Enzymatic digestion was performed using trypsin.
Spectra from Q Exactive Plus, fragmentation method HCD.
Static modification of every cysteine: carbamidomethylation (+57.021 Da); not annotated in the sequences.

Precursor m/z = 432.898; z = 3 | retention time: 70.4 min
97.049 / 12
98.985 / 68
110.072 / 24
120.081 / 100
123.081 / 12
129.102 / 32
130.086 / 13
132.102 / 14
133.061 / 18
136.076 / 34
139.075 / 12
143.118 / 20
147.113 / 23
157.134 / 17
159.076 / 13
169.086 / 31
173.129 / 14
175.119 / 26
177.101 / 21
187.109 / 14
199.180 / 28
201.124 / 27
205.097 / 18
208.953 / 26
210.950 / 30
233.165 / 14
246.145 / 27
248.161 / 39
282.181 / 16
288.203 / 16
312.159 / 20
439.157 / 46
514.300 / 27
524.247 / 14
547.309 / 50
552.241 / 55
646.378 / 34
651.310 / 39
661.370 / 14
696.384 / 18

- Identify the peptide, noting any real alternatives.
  {"DAHDLVVDALTK": "confident"}

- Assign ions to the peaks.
  - 147.113: y1
- 248.161: y2
- 547.309: y5
- 646.378: y6
- 439.157: b4
- 552.241: b5
- 651.310: b6
- 129.102: y1-18
- 130.086: y1-17
- 159.076: a2
- 524.247: a5
- 110.072: Imm-H

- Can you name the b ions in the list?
  b4, b5 and b6.